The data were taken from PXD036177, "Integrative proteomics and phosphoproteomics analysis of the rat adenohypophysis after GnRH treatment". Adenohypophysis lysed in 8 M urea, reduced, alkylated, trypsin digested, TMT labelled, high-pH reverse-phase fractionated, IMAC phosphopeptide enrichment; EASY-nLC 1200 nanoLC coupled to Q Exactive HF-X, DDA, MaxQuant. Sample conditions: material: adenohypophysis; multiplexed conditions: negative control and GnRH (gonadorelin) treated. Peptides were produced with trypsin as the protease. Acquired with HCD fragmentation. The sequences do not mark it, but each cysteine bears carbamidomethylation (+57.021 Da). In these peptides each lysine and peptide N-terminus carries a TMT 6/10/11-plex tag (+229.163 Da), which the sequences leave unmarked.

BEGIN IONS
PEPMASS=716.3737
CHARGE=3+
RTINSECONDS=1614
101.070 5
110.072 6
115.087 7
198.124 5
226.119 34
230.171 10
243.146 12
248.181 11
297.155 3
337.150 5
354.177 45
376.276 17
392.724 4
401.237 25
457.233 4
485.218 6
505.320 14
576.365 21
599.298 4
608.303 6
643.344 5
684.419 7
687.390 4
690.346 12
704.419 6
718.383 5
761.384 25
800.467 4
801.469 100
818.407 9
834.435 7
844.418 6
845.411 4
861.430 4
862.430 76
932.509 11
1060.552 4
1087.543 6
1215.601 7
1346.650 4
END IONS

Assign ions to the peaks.
y1 = 376.276; y2 = 505.320; y4 = 704.419; y5 = 801.469; y5++ = 401.237; y6 = 932.509; y9++ = 643.344; b4 = 690.346; b5 = 761.384; b6 = 862.430; b8 = 1087.543; b9 = 1215.601; b10 = 1346.650; y4-NH3 = 687.390; y5-NH3++ = 392.724; b6-H2O = 844.418; b6-NH3 = 845.411; a6 = 834.435; internal PQ-CO = 198.124; internal PQ = 226.119; internal PQA = 297.155; internal PQQ = 354.177; internal PQQM = 485.218; imm. Q = 101.070; whole tag = 230.171

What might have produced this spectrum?
CSVNATPQQMPQAEK
Match probability: 99%

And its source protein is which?
Presequence protease, mitochondrial (Pitrm1, A0A0G2K6D5), residues 779 to 793.

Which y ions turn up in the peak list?
y1, y2, y4, y5, y6 and y9.